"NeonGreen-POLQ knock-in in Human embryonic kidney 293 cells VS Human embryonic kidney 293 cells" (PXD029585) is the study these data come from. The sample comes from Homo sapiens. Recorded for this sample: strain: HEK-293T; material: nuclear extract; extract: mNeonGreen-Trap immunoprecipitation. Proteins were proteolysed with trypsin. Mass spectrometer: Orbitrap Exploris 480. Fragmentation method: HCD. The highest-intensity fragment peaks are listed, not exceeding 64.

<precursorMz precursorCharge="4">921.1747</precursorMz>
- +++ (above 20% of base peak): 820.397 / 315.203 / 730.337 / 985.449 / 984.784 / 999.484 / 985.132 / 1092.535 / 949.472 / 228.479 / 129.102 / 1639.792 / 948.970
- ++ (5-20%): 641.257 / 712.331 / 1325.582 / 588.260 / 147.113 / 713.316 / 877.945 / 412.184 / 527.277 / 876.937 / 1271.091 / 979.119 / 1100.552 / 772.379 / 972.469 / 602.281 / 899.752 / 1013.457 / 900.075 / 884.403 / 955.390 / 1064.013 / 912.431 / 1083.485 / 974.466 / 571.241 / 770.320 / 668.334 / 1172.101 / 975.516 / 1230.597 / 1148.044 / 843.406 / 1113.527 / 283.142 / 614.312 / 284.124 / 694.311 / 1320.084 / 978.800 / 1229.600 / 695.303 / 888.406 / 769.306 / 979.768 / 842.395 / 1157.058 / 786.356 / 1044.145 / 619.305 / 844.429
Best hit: AAKEDSQPGEQNDQGETGSLPGQQEKEASASPDPAK - near certain
Formula: C149H237N45O64 | Explained intensity: 65% | Bond coverage: 20 of 35 | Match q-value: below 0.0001 | Species: Homo sapiens | Precursor neutral mass: 3680.670 Da | Order not shown by the fragments: A1-S6, P8-G9, N12-Q14, G18-S19, P21-Q24, S29-A30, P32-D33, P34-A35
Peak assignments: {"147.113": "y1", "315.203": "y3", "527.277": "y5", "614.312": "y6", "772.379": "y8", "843.406": "y9", "972.469": "y10", "1100.552": "y11", "1229.600": "y12", "1639.792": "y16", "820.397": "y16++", "876.937": "y17++", "948.970": "y19++", "999.484": "y20++", "1064.013": "y21++", "1092.535": "y22++", "1271.091": "y25++", "984.784": "y29+++", "602.281": "b6", "730.337": "b7", "884.403": "b9", "1013.457": "b10", "129.102": "y1-H2O", "668.334": "y7-NH3", "1148.044": "y23-NH3++", "712.331": "b7-H2O", "713.316": "b7-NH3", "283.142": "QPG internal", "284.124": "PGE internal", "412.184": "QPGE internal", "949.472": "y19++ iso1", "1230.597": "y12 iso1"}